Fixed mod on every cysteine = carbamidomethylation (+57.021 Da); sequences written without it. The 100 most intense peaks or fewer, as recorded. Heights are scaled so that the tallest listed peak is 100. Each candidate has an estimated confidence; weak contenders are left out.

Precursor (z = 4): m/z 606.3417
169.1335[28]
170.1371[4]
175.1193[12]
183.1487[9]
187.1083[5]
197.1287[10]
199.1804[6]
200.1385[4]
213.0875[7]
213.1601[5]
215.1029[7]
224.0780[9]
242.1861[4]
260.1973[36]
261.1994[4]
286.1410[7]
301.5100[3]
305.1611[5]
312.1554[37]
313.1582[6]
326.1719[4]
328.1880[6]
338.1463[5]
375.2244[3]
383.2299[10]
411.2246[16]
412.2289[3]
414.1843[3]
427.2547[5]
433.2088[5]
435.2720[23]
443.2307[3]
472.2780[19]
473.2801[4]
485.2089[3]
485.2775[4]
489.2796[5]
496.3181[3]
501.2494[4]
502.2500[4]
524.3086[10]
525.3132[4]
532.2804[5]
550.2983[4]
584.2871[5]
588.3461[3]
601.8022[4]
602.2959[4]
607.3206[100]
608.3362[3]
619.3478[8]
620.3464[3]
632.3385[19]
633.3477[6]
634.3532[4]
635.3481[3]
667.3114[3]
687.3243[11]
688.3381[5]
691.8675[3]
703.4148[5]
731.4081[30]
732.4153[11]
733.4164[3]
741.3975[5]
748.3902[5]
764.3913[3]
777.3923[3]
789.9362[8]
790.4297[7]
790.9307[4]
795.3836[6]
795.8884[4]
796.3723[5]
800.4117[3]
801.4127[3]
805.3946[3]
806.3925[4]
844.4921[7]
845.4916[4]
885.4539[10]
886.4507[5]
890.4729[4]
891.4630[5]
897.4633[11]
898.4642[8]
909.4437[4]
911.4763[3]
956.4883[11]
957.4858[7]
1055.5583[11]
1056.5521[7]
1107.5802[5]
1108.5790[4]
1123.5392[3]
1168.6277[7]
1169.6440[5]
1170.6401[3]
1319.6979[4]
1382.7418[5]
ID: AKGVEFVLPVDVLVAHEFPDLK, probability 99%
Chemical formula: C115H180N26O31 | Backbone bonds with an ion: 16 of 21 | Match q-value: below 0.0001 | Measured neutral mass: 2421.338 Da
Ion assignments: 200.14 = b2, 242.19 = y2-H2O, 260.20 = y2, 261.20 = y2 isotope, 286.14 = GVE internal, 312.16 = PVD internal, 313.16 = PVD internal isotope, 326.17 = PDL internal, 328.19 = DVL internal, 338.15 = AHE internal, 375.22 = y3, 411.22 = PVDV internal, 412.23 = PVDV internal isotope, 427.25 = VDVL internal, 433.21 = GVEF internal, 443.23 = y7++, 472.28 = y4, 473.28 = y4 isotope, 485.28 = b5, 524.31 = PVDVL internal, 525.31 = PVDVL internal isotope, 619.35 = y5, 620.35 = y5 isotope, 632.34 = b6, 633.35 = b6 isotope, 634.35 = b6 2nd isotope, 691.87 = y12++, 703.41 = a7, 731.41 = b7, 732.42 = b7 isotope, 733.42 = b7 2nd isotope, 741.40 = y13++, 748.39 = y6, 789.94 = y14++, 844.49 = b8, 845.49 = b8 isotope, 885.45 = y7, 886.45 = y7 isotope, 956.49 = y8, 957.49 = y8 isotope, 1055.56 = y9, 1168.63 = y10, 1382.74 = y12

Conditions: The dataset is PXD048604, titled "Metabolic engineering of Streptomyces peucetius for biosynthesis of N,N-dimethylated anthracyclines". The sample was sourced from Streptomyces peucetius subsp. caesius. Protease for the digest: trypsin. Fragmentation: HCD; instrument: Q Exactive HF.